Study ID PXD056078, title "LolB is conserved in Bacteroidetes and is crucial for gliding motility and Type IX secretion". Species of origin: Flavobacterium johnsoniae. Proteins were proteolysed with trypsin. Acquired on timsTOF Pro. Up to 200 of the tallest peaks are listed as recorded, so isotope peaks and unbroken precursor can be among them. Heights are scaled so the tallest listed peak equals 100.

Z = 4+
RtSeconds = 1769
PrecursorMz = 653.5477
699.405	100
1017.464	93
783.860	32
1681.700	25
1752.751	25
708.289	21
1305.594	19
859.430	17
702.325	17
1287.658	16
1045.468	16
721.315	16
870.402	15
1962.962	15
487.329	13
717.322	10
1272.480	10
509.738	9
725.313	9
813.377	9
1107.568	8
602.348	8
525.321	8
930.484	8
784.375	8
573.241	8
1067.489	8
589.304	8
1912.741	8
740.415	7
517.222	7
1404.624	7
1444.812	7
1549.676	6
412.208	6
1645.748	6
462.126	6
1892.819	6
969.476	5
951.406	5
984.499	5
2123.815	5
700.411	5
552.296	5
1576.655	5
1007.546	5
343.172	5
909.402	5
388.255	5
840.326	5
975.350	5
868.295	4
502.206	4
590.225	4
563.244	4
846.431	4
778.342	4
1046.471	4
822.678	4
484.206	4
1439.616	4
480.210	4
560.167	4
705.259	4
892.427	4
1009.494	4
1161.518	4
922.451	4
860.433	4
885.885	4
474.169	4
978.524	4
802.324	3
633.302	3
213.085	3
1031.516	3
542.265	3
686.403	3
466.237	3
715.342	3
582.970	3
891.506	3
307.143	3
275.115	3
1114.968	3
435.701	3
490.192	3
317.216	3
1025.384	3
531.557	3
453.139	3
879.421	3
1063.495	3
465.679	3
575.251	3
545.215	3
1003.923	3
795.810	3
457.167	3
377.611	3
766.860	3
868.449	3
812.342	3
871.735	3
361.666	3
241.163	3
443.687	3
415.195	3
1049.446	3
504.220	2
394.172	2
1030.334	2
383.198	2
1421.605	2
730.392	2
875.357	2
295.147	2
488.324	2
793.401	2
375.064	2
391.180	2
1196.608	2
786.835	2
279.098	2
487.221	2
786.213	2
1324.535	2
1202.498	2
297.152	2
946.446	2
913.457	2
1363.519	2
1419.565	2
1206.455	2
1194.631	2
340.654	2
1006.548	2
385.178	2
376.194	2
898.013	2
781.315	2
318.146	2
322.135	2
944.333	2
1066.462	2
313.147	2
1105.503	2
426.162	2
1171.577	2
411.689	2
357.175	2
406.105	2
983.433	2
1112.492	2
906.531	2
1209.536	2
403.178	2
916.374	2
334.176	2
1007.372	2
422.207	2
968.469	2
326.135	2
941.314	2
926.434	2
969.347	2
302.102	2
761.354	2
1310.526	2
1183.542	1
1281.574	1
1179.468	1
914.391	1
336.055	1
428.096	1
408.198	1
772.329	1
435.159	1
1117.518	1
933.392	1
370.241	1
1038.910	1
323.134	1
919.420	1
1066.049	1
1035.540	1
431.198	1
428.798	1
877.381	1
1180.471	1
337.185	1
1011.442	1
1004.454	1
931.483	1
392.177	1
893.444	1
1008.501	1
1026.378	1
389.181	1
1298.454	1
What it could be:
  FGGKDTDGD(-h2o)GIYDKDDAC(cam)PDVAGLK, probability 35%
  other, probability 65%
Labelled peaks:
m/z 317.216: y3
m/z 388.255: y4
m/z 487.329: y5
m/z 602.348: y6
m/z 699.405: y7
m/z 859.430: y8
m/z 930.484: y9
m/z 702.325: y13++
m/z 783.860: y14++
m/z 721.315: b7
m/z 778.342: b8
m/z 875.357: b9
m/z 1045.468: b11
m/z 1681.700: b16
m/z 1752.751: b17
m/z 1912.741: b18
m/z 913.457: y9-NH3
m/z 1549.676: y14-NH3
m/z 487.221: b5-H2O
m/z 717.322: b14-H2O++
m/z 1017.464: a11
m/z 334.176: internal GIY
m/z 462.126: internal DDAC(cam)
m/z 700.411: y7 13C
m/z 860.433: y8 13C
m/z 931.483: y9 13C
m/z 1046.471: b11 13C